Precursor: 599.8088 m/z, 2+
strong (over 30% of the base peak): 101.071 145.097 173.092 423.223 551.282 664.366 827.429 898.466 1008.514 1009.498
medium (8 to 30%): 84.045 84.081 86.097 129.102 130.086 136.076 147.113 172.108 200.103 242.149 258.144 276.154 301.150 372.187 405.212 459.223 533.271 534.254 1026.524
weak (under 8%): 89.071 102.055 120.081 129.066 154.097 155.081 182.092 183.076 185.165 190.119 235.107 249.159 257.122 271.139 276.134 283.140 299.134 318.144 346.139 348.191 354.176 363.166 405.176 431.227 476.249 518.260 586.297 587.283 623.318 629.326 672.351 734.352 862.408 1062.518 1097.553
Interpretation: TAQAYLQFEK
Estimated confidence: confident
Modifications: none
Elemental formula: C55H83N13O17
Calculated mass: 1197.6030 Da
Intensity explained: 91%
Bond coverage: 9 of 9
Organism: Nitrososphaera viennensis
Order not shown by the fragments: none
Identified fragments: 147.113 [y1] | 276.154 [y2] | 423.223 [y3] | 551.282 [y4] | 664.366 [y5] | 827.429 [y6] | 898.466 [y7] | 1026.524 [y8] | 1097.553 [y9] | 173.092 [b2] | 301.150 [b3] | 372.187 [b4] | 129.102 [y1-H2O] | 130.086 [y1-NH3] | 258.144 [y2-H2O] | 405.212 [y3-H2O] | 533.271 [y4-H2O] | 534.254 [y4-NH3] | 1008.514 [y8-H2O] | 1009.498 [y8-NH3] | 155.081 [b2-H2O] | 283.140 [b3-H2O] | 354.176 [b4-H2O] | 145.097 [a2] | 172.108 [int. AQ-CO] | 200.103 [int. AQ] | 235.107 [int. AY] | 242.149 [int. LQ] | 271.139 [int. AQA] | 276.134 [int. QF] | 348.191 [int. AYL] | 363.166 [int. QAY] | 405.176 [int. QFE] | 476.249 [int. QAYL] | 518.260 [int. LQFE] | 84.045 [immonium E-H2O] | 84.081 [immonium K-NH3] | 86.097 [immonium L/I] | 101.071 [immonium Q] | 102.055 [immonium E] | 120.081 [immonium F] | 136.076 [immonium Y]

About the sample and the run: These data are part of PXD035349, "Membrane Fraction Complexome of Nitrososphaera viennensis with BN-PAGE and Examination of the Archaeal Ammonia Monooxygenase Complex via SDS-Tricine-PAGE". Organism: Nitrososphaera viennensis EN76. Experimental condition: strain: EN76; material: membrane fraction; medium: freshwater medium with ammonium chloride and pyruvate; setting: continuous bioreactor culture; extract: n-dodecyl-beta-D-maltoside solubilised membrane proteins, gel bands. Protease: trypsin. Acquired on Q Exactive HF. Peaks come from MaxQuant's processed lists, in which most multiply charged fragments are given as 1+.